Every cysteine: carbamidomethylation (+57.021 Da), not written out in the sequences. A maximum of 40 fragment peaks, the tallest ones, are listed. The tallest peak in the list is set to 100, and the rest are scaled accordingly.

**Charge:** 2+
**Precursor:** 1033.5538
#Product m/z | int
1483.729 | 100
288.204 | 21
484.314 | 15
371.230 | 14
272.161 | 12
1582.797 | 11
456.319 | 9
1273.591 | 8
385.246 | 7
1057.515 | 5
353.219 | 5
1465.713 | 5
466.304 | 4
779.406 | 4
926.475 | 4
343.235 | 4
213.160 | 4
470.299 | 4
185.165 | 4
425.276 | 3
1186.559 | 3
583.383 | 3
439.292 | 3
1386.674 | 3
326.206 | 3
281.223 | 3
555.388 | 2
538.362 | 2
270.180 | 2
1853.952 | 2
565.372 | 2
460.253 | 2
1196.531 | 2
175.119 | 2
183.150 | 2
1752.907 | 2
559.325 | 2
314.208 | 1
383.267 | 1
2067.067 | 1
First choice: LVTGLVPLSEMFGYVGDLR
Probability correct: 0.99
Molecular formula: C95H152N22O27S
Theoretical neutral mass: 2065.0918 Da
Mass error: +0.6 ppm
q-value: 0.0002
Protein match: Elongation factor G (fusA1, A0ABY3Z3I9)
Species: Streptomyces rimosus
Neutral mass: 2065.093 Da
Residues whose order the peaks leave open: L1-V2, G13-Y14, G16-D17
Fragment annotation: 175.119 y1, 288.204 y2, 460.253 y4, 559.325 y5, 779.406 y7, 926.475 y8, 1057.515 y9, 1186.559 y10, 1273.591 y11, 1386.674 y12, 1483.729 y13, 1582.797 y14, 1752.907 y16, 1853.952 y17, 213.160 b2, 314.208 b3, 371.230 b4, 484.314 b5, 583.383 b6, 1465.713 y13-H2O, 353.219 b4-H2O, 466.304 b5-H2O, 565.372 b6-H2O, 185.165 a2, 343.235 a4, 456.319 a5, 555.388 a6, 270.180 internal-GLV, 272.161 internal-TGL

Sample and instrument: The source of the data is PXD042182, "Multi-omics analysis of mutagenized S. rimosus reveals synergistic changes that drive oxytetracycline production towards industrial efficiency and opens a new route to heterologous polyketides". Source species: Streptomyces rimosus subsp. rimosus. Sample conditions: material: cells. Proteolysis: trypsin. Instrument used: Q Exactive HF. Note that fragments of known charge are reported as if singly charged.